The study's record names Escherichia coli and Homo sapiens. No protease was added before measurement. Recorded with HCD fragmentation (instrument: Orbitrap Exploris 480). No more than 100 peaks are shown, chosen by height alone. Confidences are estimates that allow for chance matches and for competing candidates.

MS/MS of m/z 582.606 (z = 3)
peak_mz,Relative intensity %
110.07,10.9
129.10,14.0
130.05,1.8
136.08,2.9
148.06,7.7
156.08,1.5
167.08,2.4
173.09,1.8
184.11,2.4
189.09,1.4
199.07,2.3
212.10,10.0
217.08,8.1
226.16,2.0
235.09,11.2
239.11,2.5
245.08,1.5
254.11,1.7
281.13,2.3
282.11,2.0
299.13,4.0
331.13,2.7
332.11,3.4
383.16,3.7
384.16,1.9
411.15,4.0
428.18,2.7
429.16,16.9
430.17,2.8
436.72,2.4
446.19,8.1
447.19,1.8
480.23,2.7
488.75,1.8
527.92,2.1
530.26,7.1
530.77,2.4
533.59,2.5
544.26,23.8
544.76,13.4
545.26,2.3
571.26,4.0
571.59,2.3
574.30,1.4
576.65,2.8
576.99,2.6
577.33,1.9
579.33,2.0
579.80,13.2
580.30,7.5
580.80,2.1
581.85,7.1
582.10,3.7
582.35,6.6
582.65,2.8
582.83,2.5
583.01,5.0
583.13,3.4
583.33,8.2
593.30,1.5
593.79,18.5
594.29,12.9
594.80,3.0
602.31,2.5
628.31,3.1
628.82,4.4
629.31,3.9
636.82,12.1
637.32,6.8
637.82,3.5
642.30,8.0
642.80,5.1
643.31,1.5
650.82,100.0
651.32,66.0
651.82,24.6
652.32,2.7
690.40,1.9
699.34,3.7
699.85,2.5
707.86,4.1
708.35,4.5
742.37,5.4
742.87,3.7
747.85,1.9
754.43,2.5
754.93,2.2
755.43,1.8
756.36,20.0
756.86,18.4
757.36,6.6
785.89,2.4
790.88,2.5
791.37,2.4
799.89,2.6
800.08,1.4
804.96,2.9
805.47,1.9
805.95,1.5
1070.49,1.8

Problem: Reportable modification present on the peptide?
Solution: None to report.

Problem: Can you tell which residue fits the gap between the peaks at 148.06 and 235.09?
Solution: That is a gap of 87.03, so it matches serine (S) (residue mass 87.03).

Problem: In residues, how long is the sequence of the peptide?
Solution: 15 residues long.

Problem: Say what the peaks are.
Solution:
m/z 148.06: y1
m/z 235.09: y2
m/z 446.19: y4
m/z 436.72: b7++
m/z 480.23: b8++
m/z 544.26: b9++
m/z 593.79: b10++
m/z 650.82: b11++
m/z 699.34: b12++
m/z 756.36: b13++
m/z 799.89: b14++
m/z 130.05: y1-H2O
m/z 217.08: y2-H2O
m/z 331.13: y3-H2O
m/z 332.11: y3-NH3
m/z 428.18: y4-H2O
m/z 429.16: y4-NH3
m/z 1070.49: b9-NH3
m/z 642.30: b11-NH3++
m/z 747.85: b13-NH3++
m/z 790.88: b14-H2O++
m/z 184.11: int(NP-CO)
m/z 212.10: int(NP)
m/z 281.13: int(PNS-H2O)
m/z 299.13: int(PNS)
m/z 430.17: y4-NH3 iso1
m/z 447.19: y4 iso1
m/z 544.76: b9++ iso1
m/z 594.29: b10++ iso1
m/z 594.80: b10++ iso2
m/z 642.80: b11-NH3++ iso1
m/z 651.32: b11++ iso1
m/z 651.82: b11++ iso2
m/z 652.32: b11++ iso3
m/z 699.85: b12++ iso1
m/z 756.86: b13++ iso1
m/z 757.36: b13++ iso2
m/z 791.37: b14-H2O++ iso1

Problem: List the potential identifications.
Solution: RAERETESQVNPNSE (99%)

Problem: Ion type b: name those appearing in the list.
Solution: b7, b8, b9, b10, b11, b12, b13 and b14.

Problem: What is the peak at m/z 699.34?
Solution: m/z: 699.34 | Ion: b12++ | Description: the first 12 residues (RAERETESQVNP), charge 2+